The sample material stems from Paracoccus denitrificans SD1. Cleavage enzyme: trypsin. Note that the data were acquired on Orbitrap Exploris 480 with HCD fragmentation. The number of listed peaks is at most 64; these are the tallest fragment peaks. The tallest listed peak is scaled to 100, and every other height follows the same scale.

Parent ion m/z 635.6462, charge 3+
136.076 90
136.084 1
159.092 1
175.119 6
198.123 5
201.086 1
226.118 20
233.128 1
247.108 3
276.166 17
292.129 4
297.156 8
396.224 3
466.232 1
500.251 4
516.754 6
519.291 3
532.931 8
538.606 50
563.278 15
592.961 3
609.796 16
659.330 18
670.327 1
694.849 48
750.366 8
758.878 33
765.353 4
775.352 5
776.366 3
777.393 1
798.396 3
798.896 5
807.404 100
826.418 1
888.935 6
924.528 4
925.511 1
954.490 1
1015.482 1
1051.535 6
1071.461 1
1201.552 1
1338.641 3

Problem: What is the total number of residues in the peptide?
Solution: Length: 17 residues.

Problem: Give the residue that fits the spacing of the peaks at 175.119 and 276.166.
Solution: Measured gap 101.047 versus residue mass 101.048: a match to threonine (T).

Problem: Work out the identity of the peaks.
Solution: 175.119 (y1+ +R), 276.166 (y2+ +T), 563.278 (y5+ +GTE), 775.352 (y7+ +PD), 466.232 (y8++ +R), 516.754 (y9++ +T), 609.796 (y10++ +W), 659.330 (y11++ +V), 694.849 (y12++ +A), 758.878 (y13++ +Q), 807.404 (y14++ +P), 538.606 (y14+++), 888.935 (y15++ +Y), 592.961 (y15+++), 292.129 (b3+ +GAY), 1015.482 (y9-NH3+), 1201.552 (y10-NH3+), 750.366 (y13-NH3++), 798.396 (y14-H2O++), 798.896 (y14-NH3++), 198.123 (int(PQ-CO)), 226.118 (int(PQ)), 297.156 (int(PQA)), 396.224 (int(PQAV)), 136.076 (imm. Y), 159.092 (imm. W)

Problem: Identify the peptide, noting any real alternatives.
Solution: GAYPQAVWTRPDGTETR
Posterior probability: 99%